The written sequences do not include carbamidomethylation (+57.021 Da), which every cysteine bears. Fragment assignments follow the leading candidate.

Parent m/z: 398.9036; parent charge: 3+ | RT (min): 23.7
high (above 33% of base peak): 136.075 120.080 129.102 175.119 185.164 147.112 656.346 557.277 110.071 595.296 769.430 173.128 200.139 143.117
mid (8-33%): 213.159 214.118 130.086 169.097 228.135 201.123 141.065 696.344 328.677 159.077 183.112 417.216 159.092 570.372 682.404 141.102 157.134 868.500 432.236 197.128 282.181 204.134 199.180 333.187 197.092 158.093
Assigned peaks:
y1 175.119
y3 333.187
y5 557.277
y6 656.346
y6++ 328.677
y7 769.430
y8 868.500
b2 214.118
y1-NH3 158.093
b2-NH3 197.092
H immonium 110.071
Possible identities:
#1 VNLVIVSHSAR 0.99
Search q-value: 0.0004; Order not shown by the fragments: V1-N2, S7-H8, S9-A10

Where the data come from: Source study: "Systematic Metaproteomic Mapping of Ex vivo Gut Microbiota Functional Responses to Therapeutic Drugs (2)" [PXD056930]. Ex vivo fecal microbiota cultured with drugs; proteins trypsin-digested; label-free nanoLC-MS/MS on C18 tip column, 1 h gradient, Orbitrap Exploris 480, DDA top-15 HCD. Sample details: organism: human gut metagenome; material: feces (ex vivo cultured gut microbiota). Proteins were subjected to digestion with trypsin. Mass spectrometer Orbitrap Exploris 480, fragmentation HCD.